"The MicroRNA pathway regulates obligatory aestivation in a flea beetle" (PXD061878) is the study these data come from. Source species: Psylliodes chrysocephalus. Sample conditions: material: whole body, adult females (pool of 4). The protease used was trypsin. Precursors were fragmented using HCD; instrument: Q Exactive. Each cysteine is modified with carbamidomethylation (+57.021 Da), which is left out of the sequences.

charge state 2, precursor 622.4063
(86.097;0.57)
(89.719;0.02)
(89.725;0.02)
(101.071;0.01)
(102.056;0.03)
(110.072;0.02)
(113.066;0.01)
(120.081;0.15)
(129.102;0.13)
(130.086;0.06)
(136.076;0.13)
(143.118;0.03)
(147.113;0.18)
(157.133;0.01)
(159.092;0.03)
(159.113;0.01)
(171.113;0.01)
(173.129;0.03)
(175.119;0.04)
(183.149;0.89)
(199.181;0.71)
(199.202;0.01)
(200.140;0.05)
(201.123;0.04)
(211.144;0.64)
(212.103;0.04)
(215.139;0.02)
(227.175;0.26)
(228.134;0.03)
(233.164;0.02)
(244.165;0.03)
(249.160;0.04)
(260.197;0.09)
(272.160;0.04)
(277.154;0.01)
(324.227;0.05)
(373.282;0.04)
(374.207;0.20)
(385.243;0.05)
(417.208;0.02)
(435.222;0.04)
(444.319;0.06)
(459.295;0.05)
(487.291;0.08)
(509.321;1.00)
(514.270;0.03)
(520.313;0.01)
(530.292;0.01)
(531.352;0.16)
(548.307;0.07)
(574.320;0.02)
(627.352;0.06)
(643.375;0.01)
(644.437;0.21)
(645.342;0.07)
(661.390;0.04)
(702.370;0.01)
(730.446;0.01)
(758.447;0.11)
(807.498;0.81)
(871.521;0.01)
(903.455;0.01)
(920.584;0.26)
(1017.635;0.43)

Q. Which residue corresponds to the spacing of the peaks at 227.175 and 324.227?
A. The distance between the peaks is 97.052, which fits the residue mass of proline (P), 97.053.

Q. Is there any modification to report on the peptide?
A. No, none to report.

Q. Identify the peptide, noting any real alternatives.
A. LLPLYISALLK (0.99)

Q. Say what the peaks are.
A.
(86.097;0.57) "imm L/I"
(89.719;0.02) "?"
(89.725;0.02) "?"
(101.071;0.01) "?"
(102.056;0.03) "?"
(110.072;0.02) "?"
(113.066;0.01) "?"
(120.081;0.15) "?"
(129.102;0.13) "y1-H2O"
(130.086;0.06) "y1-NH3"
(136.076;0.13) "imm Y"
(143.118;0.03) "?"
(147.113;0.18) "y1"
(157.133;0.01) "?"
(159.092;0.03) "?"
(159.113;0.01) "?"
(171.113;0.01) "?"
(173.129;0.03) "int(IS-CO)"
(175.119;0.04) "?"
(183.149;0.89) "int(LP-CO)"
(199.181;0.71) "a2"
(199.202;0.01) "?"
(200.140;0.05) "?"
(201.123;0.04) "int(IS)"
(211.144;0.64) "int(LP)"
(212.103;0.04) "?"
(215.139;0.02) "?"
(227.175;0.26) "b2"
(228.134;0.03) "?"
(233.164;0.02) "?"
(244.165;0.03) "?"
(249.160;0.04) "int(LY-CO)"
(260.197;0.09) "y2"
(272.160;0.04) "int(ISA)"
(277.154;0.01) "int(LY)"
(324.227;0.05) "b3"
(373.282;0.04) "y3"
(374.207;0.20) "int(PLY)"
(385.243;0.05) "int(ISAL)"
(417.208;0.02) "?"
(435.222;0.04) "int(YISA)"
(444.319;0.06) "y4"
(459.295;0.05) "?"
(487.291;0.08) "int(LPLY)"
(509.321;1.00) "y9++"
(514.270;0.03) "?"
(520.313;0.01) "?"
(530.292;0.01) "?"
(531.352;0.16) "y5"
(548.307;0.07) "?"
(574.320;0.02) "int(PLYIS)"
(627.352;0.06) "?"
(643.375;0.01) "?"
(644.437;0.21) "y6"
(645.342;0.07) "?"
(661.390;0.04) "?"
(702.370;0.01) "?"
(730.446;0.01) "?"
(758.447;0.11) "?"
(807.498;0.81) "y7"
(871.521;0.01) "b8"
(903.455;0.01) "?"
(920.584;0.26) "y8"
(1017.635;0.43) "y9"